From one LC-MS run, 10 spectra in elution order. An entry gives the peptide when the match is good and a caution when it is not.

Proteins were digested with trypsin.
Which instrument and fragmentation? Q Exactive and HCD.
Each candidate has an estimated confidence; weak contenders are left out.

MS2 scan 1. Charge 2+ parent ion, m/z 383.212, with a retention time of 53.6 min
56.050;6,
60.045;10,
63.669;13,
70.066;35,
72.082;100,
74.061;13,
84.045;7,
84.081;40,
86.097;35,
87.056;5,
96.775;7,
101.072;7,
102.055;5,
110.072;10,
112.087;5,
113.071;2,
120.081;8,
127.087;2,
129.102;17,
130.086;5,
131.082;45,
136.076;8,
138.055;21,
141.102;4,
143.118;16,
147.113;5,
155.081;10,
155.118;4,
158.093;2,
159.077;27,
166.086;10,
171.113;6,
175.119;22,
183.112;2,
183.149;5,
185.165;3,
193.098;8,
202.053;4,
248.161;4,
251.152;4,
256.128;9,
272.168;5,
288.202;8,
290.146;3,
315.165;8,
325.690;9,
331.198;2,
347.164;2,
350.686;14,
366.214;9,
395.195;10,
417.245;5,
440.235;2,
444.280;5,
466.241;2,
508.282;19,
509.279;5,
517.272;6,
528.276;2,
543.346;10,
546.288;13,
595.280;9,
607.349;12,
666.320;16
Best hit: SAVIM[Oxidation]TK (strong)
Matched intensity: 49%
Bond coverage: 5 of 6
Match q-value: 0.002
Fragment matches: 147.11 y1, 248.16 y2, 395.20 y3, 508.28 y4, 607.35 y5, 159.08 b2, 129.10 y1-H2O, 130.09 y1-NH3, 331.20 y3-CH4SO, 444.28 y4-CH4SO, 543.35 y5-CH4SO, 60.05 a1, 131.08 a2, 72.08 imm(V), 74.06 imm(T), 84.08 imm(K-NH3), 86.10 imm(L/I)

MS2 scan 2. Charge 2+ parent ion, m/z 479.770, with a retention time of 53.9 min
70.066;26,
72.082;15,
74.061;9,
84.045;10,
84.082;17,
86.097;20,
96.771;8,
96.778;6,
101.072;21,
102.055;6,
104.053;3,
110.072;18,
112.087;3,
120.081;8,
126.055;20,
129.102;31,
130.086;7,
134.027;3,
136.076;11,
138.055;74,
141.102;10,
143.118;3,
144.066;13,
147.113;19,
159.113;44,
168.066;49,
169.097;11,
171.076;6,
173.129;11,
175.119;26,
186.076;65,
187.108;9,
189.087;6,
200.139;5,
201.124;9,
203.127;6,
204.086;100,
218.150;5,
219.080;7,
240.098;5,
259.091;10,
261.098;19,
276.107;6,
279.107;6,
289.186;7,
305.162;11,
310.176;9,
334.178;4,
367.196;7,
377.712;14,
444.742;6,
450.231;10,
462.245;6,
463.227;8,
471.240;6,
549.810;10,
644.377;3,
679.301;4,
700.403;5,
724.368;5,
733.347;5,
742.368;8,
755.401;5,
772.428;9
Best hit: SVQQQVAAK (moderate)
Fragment matches: 147.11 y1, 218.15 y2, 289.19 y3, 644.38 y6, 772.43 y7, 187.11 b2, 129.10 y1-H2O, 130.09 y1-NH3, 200.14 y2-H2O, 201.12 y2-NH3, 755.40 y7-NH3, 169.10 b2-H2O, 724.37 b7-NH3, 159.11 a2, 72.08 imm(V), 84.05 imm(Q-NH3), 84.08 imm(K-NH3), 101.07 imm(Q)

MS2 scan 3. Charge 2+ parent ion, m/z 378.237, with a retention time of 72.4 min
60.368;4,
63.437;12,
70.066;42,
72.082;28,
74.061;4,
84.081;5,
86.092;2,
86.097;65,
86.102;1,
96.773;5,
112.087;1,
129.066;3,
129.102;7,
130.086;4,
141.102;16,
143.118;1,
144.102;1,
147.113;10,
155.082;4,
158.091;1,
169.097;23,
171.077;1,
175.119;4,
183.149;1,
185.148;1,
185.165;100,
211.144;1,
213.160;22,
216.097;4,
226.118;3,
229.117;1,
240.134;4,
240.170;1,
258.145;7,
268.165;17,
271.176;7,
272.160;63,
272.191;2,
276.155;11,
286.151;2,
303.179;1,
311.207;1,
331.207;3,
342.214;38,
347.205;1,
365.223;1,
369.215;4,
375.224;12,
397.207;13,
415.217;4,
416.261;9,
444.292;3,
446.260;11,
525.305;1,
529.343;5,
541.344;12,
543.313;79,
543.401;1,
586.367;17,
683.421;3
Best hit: APGIIQR as its M+1 isotope (very strong)
Matched intensity: 35%
Bond coverage: 6 of 6
Fragment matches: 175.12 y1, 303.18 y2, 416.26 y3, 529.34 y4, 586.37 y5, 683.42 y6, 342.21 y6++, 169.10 b2, 226.12 b3, 158.09 y1-NH3, 286.15 y2-NH3, 141.10 a2, 369.22 parent-NH3++, 268.17 internal PGI, 70.07 imm(P), 86.10 imm(L/I), 112.09 imm(R-NH3)

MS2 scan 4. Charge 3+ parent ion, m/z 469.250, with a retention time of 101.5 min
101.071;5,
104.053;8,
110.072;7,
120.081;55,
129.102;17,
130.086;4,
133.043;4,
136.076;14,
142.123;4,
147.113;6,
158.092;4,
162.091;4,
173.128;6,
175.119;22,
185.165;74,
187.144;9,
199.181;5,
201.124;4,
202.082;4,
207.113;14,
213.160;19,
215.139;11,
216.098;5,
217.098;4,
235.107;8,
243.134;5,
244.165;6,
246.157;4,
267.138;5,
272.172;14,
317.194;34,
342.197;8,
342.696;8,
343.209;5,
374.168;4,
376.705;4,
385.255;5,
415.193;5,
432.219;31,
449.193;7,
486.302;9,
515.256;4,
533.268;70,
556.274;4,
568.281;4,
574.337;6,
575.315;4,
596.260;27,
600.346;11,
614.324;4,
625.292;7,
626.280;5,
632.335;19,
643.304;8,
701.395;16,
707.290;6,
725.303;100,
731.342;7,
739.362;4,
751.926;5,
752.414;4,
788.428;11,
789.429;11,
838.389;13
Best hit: RNEPAYVASVAAR as its M+2 isotope (weak); or RN[Deamidated]EPAYVASVAAR as its M+1 isotope (very weak)
The extra dalton could be deamidation or an isotope peak.
Fragment matches for the first candidate: 175.12 y1, 246.16 y2, 317.19 y3, 574.34 y6, 568.28 b5, 731.34 b6, 158.09 y1-NH3, 136.08 imm(Y)

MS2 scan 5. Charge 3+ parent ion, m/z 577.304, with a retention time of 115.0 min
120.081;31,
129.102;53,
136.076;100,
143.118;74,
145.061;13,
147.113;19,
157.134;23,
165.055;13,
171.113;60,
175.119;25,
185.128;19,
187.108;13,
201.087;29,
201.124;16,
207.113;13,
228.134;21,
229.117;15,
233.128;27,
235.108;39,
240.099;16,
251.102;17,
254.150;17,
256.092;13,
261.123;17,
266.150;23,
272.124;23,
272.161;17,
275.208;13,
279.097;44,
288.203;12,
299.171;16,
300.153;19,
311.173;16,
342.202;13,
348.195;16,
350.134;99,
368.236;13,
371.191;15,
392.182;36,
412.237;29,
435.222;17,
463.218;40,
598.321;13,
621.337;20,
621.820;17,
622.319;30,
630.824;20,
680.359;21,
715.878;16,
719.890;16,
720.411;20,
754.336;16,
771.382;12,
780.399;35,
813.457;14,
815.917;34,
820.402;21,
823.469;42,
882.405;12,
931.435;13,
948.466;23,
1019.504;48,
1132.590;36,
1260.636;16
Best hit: VAEAVQLAQEETGEKK (very strong)
Matched intensity: 41%
Bond coverage: 11 of 15
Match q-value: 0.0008
Fragment matches: 147.11 y1, 275.21 y2, 820.40 y7, 948.47 y8, 1019.50 y9, 1132.59 y10, 1260.64 y11, 630.82 y11++, 680.36 y12++, 715.88 y13++, 780.40 y14++, 815.92 y15++, 171.11 b2, 300.15 b3, 371.19 b4, 598.32 b6, 129.10 y1-H2O, 931.44 y8-NH3, 621.82 y11-H2O++, 622.32 y11-NH3++, 771.38 y14-H2O++, 143.12 a2, 272.16 a3, 272.12 internal AEA, 299.17 internal AVQ

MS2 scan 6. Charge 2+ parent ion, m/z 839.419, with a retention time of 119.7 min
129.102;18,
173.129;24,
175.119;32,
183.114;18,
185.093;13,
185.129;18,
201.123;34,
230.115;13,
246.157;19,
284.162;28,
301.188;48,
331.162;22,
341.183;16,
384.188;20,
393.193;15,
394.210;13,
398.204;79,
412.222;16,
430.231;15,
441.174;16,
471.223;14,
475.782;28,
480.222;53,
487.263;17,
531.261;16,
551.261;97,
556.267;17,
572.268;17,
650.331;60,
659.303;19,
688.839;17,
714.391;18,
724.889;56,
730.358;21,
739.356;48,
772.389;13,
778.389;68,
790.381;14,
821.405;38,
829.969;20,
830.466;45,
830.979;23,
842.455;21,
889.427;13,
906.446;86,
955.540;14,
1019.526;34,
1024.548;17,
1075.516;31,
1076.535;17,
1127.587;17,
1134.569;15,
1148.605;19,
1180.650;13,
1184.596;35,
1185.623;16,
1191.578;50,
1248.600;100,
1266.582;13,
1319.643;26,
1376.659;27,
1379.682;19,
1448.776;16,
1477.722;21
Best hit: VTTGAGGDIQQVASM[Oxidation]AR (very strong)
Matched intensity: 61%
Bond coverage: 15 of 16
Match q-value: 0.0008
Fragment matches: 175.12 y1, 246.16 y2, 393.19 y3, 480.22 y4, 551.26 y5, 650.33 y6, 778.39 y7, 906.45 y8, 1019.53 y9, 1134.57 y10, 1191.58 y11, 1248.60 y12, 1319.64 y13, 1376.66 y14, 688.84 y14++, 1477.72 y15, 739.36 y15++, 201.12 b2, 430.23 b5, 659.30 b8, 772.39 b9, 1127.59 b12, 487.26 y5-CH4SO, 714.39 y7-CH4SO, 842.46 y8-CH4SO, 889.43 y8-NH3, 955.54 y9-CH4SO, 730.36 y15-H2O++, 183.11 b2-H2O, 284.16 b3-H2O, 341.18 b4-H2O, 412.22 b5-H2O, 173.13 a2, 230.12 internal TGA, 331.16 internal TTGA

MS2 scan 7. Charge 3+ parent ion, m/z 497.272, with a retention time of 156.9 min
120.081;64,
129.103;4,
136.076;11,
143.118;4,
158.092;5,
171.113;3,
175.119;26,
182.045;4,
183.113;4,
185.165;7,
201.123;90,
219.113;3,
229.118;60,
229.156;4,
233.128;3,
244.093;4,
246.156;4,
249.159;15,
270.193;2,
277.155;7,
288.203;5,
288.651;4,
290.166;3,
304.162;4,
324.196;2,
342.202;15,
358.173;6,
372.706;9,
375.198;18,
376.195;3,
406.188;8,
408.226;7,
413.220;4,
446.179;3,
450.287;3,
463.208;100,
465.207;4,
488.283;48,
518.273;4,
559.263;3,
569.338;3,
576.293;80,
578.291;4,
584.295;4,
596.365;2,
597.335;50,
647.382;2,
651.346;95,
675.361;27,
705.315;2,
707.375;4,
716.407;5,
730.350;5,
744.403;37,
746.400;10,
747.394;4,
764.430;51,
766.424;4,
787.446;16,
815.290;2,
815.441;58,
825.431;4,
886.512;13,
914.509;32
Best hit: RLPSE[Methyl]FAVLGC[Carbamidomethyl]AR (moderate); or R[Methyl]LPSEFAVLGC[Carbamidomethyl]AR (very weak)
Positional isomers that this scan does not fully resolve.
Fragment matches for the first candidate: 175.12 y1, 246.16 y2, 406.19 y3, 463.21 y4, 576.29 y5, 288.65 y5++, 675.36 y6, 746.40 y7, 270.19 b2, 597.34 b5, 744.40 b6, 372.71 b6++, 815.44 b7, 408.23 b7++, 914.51 b8, 158.09 y1-NH3, 446.18 y4-NH3, 559.26 y5-NH3, 290.17 b5-H2O++, 569.34 a5, 716.41 a6, 787.45 a7, 886.51 a8, 143.12 internal AV-CO, 171.11 internal AV, 219.11 internal FA, 120.08 imm(F)

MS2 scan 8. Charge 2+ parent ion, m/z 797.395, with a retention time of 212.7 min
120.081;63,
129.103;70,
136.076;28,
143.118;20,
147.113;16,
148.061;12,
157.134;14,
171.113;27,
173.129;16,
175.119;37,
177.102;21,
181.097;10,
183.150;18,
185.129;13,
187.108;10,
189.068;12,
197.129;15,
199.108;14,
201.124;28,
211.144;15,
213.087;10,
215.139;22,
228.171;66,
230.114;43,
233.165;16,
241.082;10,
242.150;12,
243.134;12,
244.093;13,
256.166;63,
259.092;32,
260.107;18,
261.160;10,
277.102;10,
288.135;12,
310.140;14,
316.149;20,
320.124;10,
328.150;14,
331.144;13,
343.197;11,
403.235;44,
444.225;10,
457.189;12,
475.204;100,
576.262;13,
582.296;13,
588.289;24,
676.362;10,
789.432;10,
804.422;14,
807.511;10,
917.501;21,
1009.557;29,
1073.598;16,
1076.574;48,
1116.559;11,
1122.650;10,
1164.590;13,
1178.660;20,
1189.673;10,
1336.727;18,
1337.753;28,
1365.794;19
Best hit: GMAALGYTLQLPTEE (very strong)
Matched intensity: 20%
Bond coverage: 8 of 14
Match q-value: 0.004
Fragment matches: 148.06 y1, 277.10 y2, 475.20 y4, 588.29 y5, 189.07 b2, 260.11 b3, 331.14 b4, 444.23 b5, 259.09 y2-H2O, 457.19 y4-H2O, 136.08 imm(Y)

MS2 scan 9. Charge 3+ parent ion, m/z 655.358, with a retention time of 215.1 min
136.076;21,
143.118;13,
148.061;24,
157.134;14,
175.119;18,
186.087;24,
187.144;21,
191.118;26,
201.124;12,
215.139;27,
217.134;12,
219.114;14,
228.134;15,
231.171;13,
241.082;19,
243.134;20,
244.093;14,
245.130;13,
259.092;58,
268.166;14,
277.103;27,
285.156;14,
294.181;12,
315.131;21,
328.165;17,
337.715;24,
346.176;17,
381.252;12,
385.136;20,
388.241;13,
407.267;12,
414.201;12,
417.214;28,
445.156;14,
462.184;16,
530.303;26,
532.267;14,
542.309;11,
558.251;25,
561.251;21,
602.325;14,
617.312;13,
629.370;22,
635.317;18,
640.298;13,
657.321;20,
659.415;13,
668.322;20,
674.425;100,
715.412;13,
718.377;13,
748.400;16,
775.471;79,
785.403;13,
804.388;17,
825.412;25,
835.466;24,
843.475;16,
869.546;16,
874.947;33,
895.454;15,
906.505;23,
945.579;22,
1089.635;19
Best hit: ASGENVVFAGSGITPGLLFK (strong)
Matched intensity: 29%
Bond coverage: 9 of 19
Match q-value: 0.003
Fragment matches: 294.18 y2, 407.27 y3, 674.43 y6, 337.72 y6++, 775.47 y7, 388.24 y7++, 945.58 y9, 1089.64 y11, 558.25 b6, 657.32 b7, 804.39 b8, 640.30 b7-NH3, 268.17 internal PGL, 381.25 internal PGLL

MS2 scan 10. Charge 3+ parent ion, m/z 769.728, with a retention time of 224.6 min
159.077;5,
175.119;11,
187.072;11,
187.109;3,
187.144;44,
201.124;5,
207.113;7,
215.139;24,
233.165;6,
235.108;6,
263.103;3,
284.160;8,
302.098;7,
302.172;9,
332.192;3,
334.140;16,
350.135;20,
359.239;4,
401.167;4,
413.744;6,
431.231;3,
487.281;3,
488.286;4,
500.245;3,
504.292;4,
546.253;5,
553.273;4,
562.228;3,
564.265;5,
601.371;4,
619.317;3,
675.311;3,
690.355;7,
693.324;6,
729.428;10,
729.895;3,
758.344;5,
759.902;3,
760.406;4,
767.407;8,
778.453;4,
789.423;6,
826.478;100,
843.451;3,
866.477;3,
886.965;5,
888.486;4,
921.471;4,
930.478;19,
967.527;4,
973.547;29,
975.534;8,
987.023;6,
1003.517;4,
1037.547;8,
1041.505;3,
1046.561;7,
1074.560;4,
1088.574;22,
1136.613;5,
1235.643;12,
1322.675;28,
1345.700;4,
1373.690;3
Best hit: GEFLSPGQIDALGAM[Oxidation]VAESNKR as its M+1 isotope (weak); or GEFLSP[Oxidation]GQIDALGAMVAESNKR as its M+1 isotope (very weak)
Positional isomers that this scan does not fully resolve.
Fragment matches for the first candidate: 175.12 y1, 504.29 y4, 886.97 y17++, 930.48 y18++, 987.02 y19++, 187.07 b2, 334.14 b3, 1003.52 y9-H2O, 921.47 y18-H2O++, 159.08 a2